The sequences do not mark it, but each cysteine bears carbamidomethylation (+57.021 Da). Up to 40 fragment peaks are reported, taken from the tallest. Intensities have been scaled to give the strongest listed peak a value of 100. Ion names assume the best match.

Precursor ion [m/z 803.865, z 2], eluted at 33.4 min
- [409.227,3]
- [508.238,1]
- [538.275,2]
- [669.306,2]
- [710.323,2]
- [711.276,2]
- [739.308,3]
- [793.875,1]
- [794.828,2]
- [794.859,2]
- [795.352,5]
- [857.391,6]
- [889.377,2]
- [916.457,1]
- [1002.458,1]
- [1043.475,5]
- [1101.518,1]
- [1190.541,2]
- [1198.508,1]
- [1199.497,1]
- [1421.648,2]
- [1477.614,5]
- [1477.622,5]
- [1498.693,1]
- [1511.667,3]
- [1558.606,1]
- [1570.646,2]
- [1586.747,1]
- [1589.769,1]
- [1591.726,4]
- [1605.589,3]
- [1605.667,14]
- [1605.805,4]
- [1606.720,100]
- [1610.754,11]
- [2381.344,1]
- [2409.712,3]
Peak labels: y(3) = 409.227; y(4) = 538.275; y(5) = 669.306; y(6)-NH3 = 739.308; prec-H2O(2+) = 794.859; prec-NH3(2+) = 795.352; y(7) = 857.391; y(8) = 1043.475; y(9) = 1190.541; b(9) = 1198.508; prec = 1606.720
Possible identities: {"KCQFWTSMEPHR": "strong, 90%"}
Modified residues: only the fixed ones | Elemental formula: C70H103N21O19S2 | Theoretical neutral mass: 1605.7181 Da | Share of listed intensity explained: 63% | Bond coverage: 6 of 11 | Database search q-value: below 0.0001 | Measured neutral mass: 1605.715 Da

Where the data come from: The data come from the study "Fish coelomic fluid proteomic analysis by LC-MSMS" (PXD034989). Proteins were cut into peptides with trypsin. Mass spectrometer used: timsTOF Pro.